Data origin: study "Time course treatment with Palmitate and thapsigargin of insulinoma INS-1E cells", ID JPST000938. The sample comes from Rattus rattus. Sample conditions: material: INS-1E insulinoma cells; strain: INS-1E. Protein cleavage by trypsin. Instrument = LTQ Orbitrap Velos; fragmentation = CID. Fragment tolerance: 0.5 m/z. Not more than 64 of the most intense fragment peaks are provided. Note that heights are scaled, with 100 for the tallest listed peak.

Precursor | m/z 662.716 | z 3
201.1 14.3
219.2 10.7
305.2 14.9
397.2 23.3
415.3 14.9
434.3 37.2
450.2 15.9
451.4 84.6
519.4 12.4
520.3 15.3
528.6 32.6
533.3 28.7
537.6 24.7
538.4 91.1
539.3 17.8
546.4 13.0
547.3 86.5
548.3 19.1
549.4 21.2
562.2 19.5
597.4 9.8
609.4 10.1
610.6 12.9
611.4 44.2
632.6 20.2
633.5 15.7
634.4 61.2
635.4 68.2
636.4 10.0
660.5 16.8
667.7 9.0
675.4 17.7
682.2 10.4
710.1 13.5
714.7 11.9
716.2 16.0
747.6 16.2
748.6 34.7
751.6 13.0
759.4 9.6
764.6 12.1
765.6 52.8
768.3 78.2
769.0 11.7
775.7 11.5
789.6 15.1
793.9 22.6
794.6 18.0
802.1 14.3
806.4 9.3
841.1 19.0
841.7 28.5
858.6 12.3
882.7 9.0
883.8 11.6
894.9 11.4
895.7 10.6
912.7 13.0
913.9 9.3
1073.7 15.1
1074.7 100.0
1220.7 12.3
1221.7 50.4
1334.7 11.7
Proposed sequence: [iTRAQ8plex]-EIIPTSEFINSK[iTRAQ8plex]
Conf.: 0.99
Modified residues: an iTRAQ 8-plex tag on the N-terminus and an iTRAQ 8-plex tag on K12; Formula: C76[13C]14H148N20[15N]2O27; Theoretical neutral mass: 1985.1295 Da; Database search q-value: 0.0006; From protein: E3 ubiquitin-protein ligase TRIP12 (Trip12, F1LP64)
Matched peaks: 434.3 = b1+, 451.4 = y1+, 519.4 = a2+, 538.4 = y2+, 539.3 = y2+ 13C, 547.3 = b2+, 548.3 = b2+ 13C, 611.4 = b8++, 632.6 = a3+, 634.4 = y3-H2O+, 635.4 = y3-NH3+, 636.4 = y3-NH3+ 13C, 660.5 = b3+, 716.2 = b10-H2O++, 765.6 = y4+, 768.3 = b11++ or y11-H2O++, 858.6 = b5+, 912.7 = y5+, 1074.7 = b7+, 1221.7 = b8+, 1334.7 = b9+